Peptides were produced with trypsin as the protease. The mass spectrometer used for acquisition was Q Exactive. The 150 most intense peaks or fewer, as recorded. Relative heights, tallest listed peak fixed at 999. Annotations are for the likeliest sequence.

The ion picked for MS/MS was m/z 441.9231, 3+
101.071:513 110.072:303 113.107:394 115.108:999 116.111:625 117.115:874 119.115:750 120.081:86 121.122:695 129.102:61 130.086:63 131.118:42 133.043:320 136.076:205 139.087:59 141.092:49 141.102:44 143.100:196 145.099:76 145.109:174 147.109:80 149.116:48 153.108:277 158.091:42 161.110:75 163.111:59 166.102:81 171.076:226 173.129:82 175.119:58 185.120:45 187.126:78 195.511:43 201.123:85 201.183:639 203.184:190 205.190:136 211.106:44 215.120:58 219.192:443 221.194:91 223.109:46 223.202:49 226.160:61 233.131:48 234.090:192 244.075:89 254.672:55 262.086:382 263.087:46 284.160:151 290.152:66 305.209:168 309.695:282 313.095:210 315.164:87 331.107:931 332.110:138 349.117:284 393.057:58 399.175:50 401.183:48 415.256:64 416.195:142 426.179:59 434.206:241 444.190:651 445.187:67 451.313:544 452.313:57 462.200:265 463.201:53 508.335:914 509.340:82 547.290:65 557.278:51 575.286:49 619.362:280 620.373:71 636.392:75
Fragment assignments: tag reporter at 115.108 | b3-H2O+ at 331.107 | y2+ at 508.335 | tag reporter at 117.115 | tag reporter at 119.115 | tag reporter at 121.122 | b4-H2O+ at 444.190 | tag reporter at 116.111 | y1+ at 451.313 | immonium Q at 101.071 | tag reporter at 113.107 | a1+ at 133.043 | b3+ at 349.117 | y3-NH3+ at 619.362 | b4+ at 462.200 | a4+ at 434.206 | tag ion at 305.209 | b3-H2O+ 13C at 332.110 | y2+ 13C at 509.340 | y3+ at 636.392 | a5+ at 547.290 | y1++ at 226.160 | y1+ 13C at 452.313 | y2++ at 254.672 | b4+ 13C at 463.201 | b5-H2O+ at 557.278 | b5+ at 575.286
Candidate peptides:
1. C[+57.0215]STILLQGK[+304.2054]	98%
Matched intensity: 61%; Bonds covered: 6 of 8; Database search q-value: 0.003; Order not fixed by the main ion series: C1-T3